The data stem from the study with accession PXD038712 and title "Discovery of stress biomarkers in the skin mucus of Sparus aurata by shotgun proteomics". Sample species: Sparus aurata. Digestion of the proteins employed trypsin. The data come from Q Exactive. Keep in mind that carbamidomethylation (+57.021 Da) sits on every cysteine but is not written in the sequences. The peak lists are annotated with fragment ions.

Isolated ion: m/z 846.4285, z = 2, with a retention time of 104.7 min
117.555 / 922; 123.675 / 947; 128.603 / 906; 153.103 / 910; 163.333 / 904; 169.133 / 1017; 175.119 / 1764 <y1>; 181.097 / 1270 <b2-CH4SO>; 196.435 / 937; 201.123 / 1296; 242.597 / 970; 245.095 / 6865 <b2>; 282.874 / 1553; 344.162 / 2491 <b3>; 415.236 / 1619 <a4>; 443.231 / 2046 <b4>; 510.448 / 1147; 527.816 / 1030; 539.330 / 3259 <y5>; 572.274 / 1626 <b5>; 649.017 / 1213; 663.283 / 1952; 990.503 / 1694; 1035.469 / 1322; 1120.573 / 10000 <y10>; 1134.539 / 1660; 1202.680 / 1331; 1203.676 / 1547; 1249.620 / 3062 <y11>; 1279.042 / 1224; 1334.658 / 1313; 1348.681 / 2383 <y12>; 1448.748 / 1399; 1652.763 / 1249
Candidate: PM(+15.99)VVEPFSSYPPLGR
P(correct): 85%
Also possible: P(+15.99)MVVEPFSSYPPLGR (5%)
Modified residues: oxidation on M2; Molecular formula: C78H118N18O22S; Error: +2.1 ppm; Share of listed intensity explained: 56%; Bonds covered: 6 of 14; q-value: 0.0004; Precursor neutral mass: 1690.842 Da; Order not shown by the fragments: P1-M2, P6-Y10, P11-G14